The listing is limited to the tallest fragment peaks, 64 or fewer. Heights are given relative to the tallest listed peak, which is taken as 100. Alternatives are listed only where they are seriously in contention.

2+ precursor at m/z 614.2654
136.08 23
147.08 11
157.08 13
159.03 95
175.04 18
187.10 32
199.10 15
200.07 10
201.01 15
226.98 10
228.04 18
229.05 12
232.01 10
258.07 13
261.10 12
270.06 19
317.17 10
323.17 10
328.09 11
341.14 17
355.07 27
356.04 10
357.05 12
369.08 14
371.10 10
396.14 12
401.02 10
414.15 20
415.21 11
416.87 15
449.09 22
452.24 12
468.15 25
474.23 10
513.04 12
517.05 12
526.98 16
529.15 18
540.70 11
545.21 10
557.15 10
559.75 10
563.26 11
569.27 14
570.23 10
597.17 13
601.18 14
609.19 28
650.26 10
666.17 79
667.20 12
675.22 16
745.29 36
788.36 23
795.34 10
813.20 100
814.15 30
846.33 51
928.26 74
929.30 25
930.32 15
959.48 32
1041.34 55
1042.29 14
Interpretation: SVLDFGC[Carbamidomethyl]GC[Carbamidomethyl]GR [very high]
Modifications: carbamidomethylation on C7 and carbamidomethylation on C9 | Chemical formula: C49H78N16O17S2 | Mass error: -0.8 ppm | Share of listed intensity explained: 46% | Cleavages seen: 8 of 10 | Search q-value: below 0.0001 | Protein match: Methyltransferase type 11 (Tery_1479, Q115Q6) | Organism: Trichodesmium erythraeum | Observed mass: 1226.516 Da
Peaks accounted for: 157.08: y1-H2O, 159.03: a2, 175.04: y1, 187.10: b2, 232.01: y2, 449.09: y4, 601.18: b6-H2O, 609.19: y5, 666.17: y6, 667.20: y6 isotope, 813.20: y7, 814.15: y7 isotope, 928.26: y8, 929.30: y8 isotope, 1041.34: y9, 1042.29: y9 isotope

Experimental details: The sample comes from Trichodesmium erythraeum IMS101. Sample conditions: strain: IMS101. Proteins were cut into peptides with trypsin. Note that the instrument was Orbitrap Fusion. Low-resolution MS/MS; allow 0.5 m/z on fragment masses.